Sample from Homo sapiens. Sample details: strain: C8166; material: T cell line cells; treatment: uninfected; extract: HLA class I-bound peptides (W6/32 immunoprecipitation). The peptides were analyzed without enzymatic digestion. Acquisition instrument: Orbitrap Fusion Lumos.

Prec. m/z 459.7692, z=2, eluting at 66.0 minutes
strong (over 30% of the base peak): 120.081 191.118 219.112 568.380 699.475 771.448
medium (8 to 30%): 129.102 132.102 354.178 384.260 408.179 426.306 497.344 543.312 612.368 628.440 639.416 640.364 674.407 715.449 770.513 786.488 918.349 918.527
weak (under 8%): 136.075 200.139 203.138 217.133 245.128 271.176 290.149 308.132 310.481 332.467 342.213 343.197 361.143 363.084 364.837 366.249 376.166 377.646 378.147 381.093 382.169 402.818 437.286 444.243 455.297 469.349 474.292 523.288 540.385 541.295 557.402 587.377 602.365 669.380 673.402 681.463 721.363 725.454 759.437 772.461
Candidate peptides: {"FPSIKDVL": "probable, 95%"}
PTMs: none | Formula: C44H71N9O12 | Theoretical neutral mass: 917.5222 Da | Share of listed intensity explained: 27% | Cleavages seen: 4 of 7 | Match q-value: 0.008 | Protein: Golgin subfamily A member 3 (GOLGA3, Q08378) | Organism: Homo sapiens | Neutral mass: 917.524 Da | Order taken from the database: F1-P2, K5-V7
Peak labels:
imm F 120.081
y1+ 132.102
a2+ 217.133
b2+ 245.128
int. KDV 343.197
int. SIKD 444.243
y4+ 474.292
int. PSIKD 541.295
y5+ 587.377
int. PSIKDV 640.364
y6+ 674.407
p+ 918.527
Probably co-isolated: FAAAKLLAL, charge 2, m/z 459.29; its peaks: y2+ 203.138, b2+ 219.112, b3+ 290.149, y5+ 557.402, b6+ 602.365, y6+ 628.440, y7+ 699.475, b7+ 715.449, y8+ 770.513, b8+ 786.488